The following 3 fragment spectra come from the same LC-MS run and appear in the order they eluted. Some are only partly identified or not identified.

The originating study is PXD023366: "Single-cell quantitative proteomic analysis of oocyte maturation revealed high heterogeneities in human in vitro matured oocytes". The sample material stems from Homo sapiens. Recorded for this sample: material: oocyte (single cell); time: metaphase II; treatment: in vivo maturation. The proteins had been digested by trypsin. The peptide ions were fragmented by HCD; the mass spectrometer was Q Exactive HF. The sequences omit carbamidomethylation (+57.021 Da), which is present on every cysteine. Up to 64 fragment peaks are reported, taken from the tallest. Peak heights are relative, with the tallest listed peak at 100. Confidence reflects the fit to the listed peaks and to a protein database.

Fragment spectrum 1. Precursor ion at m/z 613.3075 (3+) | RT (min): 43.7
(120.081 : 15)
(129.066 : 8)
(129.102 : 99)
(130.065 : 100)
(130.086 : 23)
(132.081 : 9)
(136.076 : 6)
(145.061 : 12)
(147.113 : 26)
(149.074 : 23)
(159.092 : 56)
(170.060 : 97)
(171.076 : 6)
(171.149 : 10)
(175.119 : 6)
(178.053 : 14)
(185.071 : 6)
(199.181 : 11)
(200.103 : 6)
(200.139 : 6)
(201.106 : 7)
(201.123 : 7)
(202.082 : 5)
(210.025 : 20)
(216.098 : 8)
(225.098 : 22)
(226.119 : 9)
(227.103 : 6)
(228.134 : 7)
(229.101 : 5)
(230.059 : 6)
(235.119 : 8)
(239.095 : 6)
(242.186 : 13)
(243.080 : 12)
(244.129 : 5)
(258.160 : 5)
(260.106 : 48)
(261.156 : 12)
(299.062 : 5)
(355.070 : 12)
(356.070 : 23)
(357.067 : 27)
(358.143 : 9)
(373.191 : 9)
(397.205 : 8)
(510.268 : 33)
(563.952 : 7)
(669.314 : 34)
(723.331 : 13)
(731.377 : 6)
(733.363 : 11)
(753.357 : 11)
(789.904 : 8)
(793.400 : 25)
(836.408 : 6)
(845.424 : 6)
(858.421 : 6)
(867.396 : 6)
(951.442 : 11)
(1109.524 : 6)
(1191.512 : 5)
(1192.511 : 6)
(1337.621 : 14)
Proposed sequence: MQLKPMEINPEMLNK plus a sodium ion in place of a proton (+21.982 Da), site not determined 90%
Protein match: Ubiquitin carboxyl-terminal hydrolase isozyme L1 (UCHL1, P09936)
Position in protein: 1-15
Fragment annotation:
(120.081 : 15) ?
(129.066 : 8) ?
(129.102 : 99) y1-H2O
(130.065 : 100) ?
(130.086 : 23) y1-NH3
(132.081 : 9) ?
(136.076 : 6) ?
(145.061 : 12) ?
(147.113 : 26) y1
(149.074 : 23) ?
(159.092 : 56) ?
(170.060 : 97) ?
(171.076 : 6) ?
(171.149 : 10) ?
(175.119 : 6) ?
(178.053 : 14) ?
(185.071 : 6) ?
(199.181 : 11) ?
(200.103 : 6) ?
(200.139 : 6) ?
(201.106 : 7) ?
(201.123 : 7) ?
(202.082 : 5) ?
(210.025 : 20) ?
(216.098 : 8) ?
(225.098 : 22) ?
(226.119 : 9) ?
(227.103 : 6) ?
(228.134 : 7) ?
(229.101 : 5) ?
(230.059 : 6) ?
(235.119 : 8) ?
(239.095 : 6) ?
(242.186 : 13) ?
(243.080 : 12) b2-NH3
(244.129 : 5) y2-NH3
(258.160 : 5) ?
(260.106 : 48) b2
(261.156 : 12) y2
(299.062 : 5) ?
(355.070 : 12) ?
(356.070 : 23) ?
(357.067 : 27) ?
(358.143 : 9) internal PME
(373.191 : 9) b3
(397.205 : 8) ?
(510.268 : 33) ?
(563.952 : 7) ?
(669.314 : 34) y11++
(723.331 : 13) ?
(731.377 : 6) ?
(733.363 : 11) y12++
(753.357 : 11) y6
(789.904 : 8) y13++
(793.400 : 25) ?
(836.408 : 6) ?
(845.424 : 6) y14-NH3++
(858.421 : 6) b7
(867.396 : 6) y7
(951.442 : 11) ?
(1109.524 : 6) y9
(1191.512 : 5) ?
(1192.511 : 6) ?
(1337.621 : 14) y11

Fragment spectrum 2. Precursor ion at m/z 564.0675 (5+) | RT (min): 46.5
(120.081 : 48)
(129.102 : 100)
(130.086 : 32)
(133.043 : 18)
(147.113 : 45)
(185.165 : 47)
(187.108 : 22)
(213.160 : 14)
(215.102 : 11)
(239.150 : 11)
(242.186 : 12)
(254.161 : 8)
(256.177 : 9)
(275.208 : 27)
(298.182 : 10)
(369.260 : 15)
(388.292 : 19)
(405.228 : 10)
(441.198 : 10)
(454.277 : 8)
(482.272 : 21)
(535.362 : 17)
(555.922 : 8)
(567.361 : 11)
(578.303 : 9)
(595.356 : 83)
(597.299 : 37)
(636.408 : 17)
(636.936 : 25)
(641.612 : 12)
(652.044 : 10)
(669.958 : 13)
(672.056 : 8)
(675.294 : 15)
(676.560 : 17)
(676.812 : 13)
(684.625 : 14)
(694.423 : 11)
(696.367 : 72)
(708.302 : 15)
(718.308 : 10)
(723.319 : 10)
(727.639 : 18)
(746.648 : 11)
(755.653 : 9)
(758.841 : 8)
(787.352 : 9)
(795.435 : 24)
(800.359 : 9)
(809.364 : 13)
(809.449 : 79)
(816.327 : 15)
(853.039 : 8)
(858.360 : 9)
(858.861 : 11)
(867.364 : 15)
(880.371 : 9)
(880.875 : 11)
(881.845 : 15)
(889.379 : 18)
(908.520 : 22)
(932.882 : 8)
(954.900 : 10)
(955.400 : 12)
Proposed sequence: LVRPEVDVMCTAFHDNEETFLKK with a calcium ion in place of two protons (+37.947 Da) (unlocalised) 90%
Protein match: Albumin (ALB, P02768)
Position in protein: 139-161
Fragment annotation:
(120.081 : 48) imm. F
(129.102 : 100) y1-H2O
(130.086 : 32) y1-NH3
(133.043 : 18) imm. C(cam)
(147.113 : 45) y1
(185.165 : 47) a2
(187.108 : 22) internal VD-CO
(213.160 : 14) b2
(215.102 : 11) internal VD
(239.150 : 11) ?
(242.186 : 12) internal LK
(254.161 : 8) internal RP
(256.177 : 9) internal VR
(275.208 : 27) y2
(298.182 : 10) b5++
(369.260 : 15) b3
(388.292 : 19) y3
(405.228 : 10) b7++
(441.198 : 10) internal PEVD
(454.277 : 8) ?
(482.272 : 21) internal VRPE
(535.362 : 17) y4
(555.922 : 8) ?
(567.361 : 11) a5
(578.303 : 9) ?
(595.356 : 83) b5
(597.299 : 37) ?
(636.408 : 17) y5
(636.936 : 25) y15+++
(641.612 : 12) b16+++
(652.044 : 10) ?
(669.958 : 13) y16+++
(672.056 : 8) ?
(675.294 : 15) ?
(676.560 : 17) ?
(676.812 : 13) ?
(684.625 : 14) b17+++
(694.423 : 11) b6
(696.367 : 72) ?
(708.302 : 15) y17+++
(718.308 : 10) ?
(723.319 : 10) y11++
(727.639 : 18) b18+++
(746.648 : 11) ?
(755.653 : 9) ?
(758.841 : 8) y12++
(787.352 : 9) ?
(795.435 : 24) ?
(800.359 : 9) y13-H2O++
(809.364 : 13) y13++
(809.449 : 79) b7
(816.327 : 15) ?
(853.039 : 8) ?
(858.360 : 9) ?
(858.861 : 11) ?
(867.364 : 15) ?
(880.371 : 9) y14-H2O++
(880.875 : 11) y14-H2O++ isotope
(881.845 : 15) ?
(889.379 : 18) y14++
(908.520 : 22) b8
(932.882 : 8) ?
(954.900 : 10) y15++
(955.400 : 12) y15++ isotope

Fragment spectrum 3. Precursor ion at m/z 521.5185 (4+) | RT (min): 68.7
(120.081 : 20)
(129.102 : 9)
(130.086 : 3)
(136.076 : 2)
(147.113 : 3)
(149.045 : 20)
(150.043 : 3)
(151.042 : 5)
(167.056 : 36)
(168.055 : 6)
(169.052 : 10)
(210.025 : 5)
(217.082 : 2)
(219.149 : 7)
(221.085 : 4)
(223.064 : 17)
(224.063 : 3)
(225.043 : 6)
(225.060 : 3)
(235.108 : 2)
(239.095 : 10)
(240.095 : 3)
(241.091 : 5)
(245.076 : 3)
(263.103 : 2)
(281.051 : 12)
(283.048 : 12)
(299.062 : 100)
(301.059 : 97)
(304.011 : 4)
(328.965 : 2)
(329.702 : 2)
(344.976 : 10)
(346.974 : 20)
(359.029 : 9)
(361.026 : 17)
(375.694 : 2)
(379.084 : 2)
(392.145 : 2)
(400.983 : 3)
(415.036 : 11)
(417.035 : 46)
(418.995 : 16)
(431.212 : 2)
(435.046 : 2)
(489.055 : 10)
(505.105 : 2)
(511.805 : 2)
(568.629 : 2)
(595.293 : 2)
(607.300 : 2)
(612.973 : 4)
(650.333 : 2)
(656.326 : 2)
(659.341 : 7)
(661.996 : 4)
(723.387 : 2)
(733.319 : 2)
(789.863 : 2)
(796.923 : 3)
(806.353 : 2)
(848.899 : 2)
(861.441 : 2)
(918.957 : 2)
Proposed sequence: VFDEFKPLVEEPQNLIK plus a potassium ion in place of a proton (+37.956 Da), site not determined 40%
Fragment annotation:
(120.081 : 20) imm. F
(129.102 : 9) y1-H2O
(130.086 : 3) y1-NH3
(136.076 : 2) ?
(147.113 : 3) y1
(149.045 : 20) ?
(150.043 : 3) ?
(151.042 : 5) ?
(167.056 : 36) ?
(168.055 : 6) ?
(169.052 : 10) ?
(210.025 : 5) ?
(217.082 : 2) ?
(219.149 : 7) a2
(221.085 : 4) ?
(223.064 : 17) ?
(224.063 : 3) ?
(225.043 : 6) ?
(225.060 : 3) ?
(235.108 : 2) ?
(239.095 : 10) ?
(240.095 : 3) ?
(241.091 : 5) ?
(245.076 : 3) ?
(263.103 : 2) ?
(281.051 : 12) ?
(283.048 : 12) ?
(299.062 : 100) ?
(301.059 : 97) ?
(304.011 : 4) ?
(328.965 : 2) ?
(329.702 : 2) ?
(344.976 : 10) ?
(346.974 : 20) ?
(359.029 : 9) ?
(361.026 : 17) ?
(375.694 : 2) ?
(379.084 : 2) ?
(392.145 : 2) ?
(400.983 : 3) ?
(415.036 : 11) ?
(417.035 : 46) ?
(418.995 : 16) ?
(431.212 : 2) y7-H2O++
(435.046 : 2) ?
(489.055 : 10) ?
(505.105 : 2) ?
(511.805 : 2) ?
(568.629 : 2) ?
(595.293 : 2) ?
(607.300 : 2) ?
(612.973 : 4) y15+++
(650.333 : 2) y11-H2O++
(656.326 : 2) ?
(659.341 : 7) y11++
(661.996 : 4) y16+++
(723.387 : 2) y12++
(733.319 : 2) ?
(789.863 : 2) b13-H2O++
(796.923 : 3) y13++
(806.353 : 2) ?
(848.899 : 2) ?
(861.441 : 2) y14++
(918.957 : 2) y15++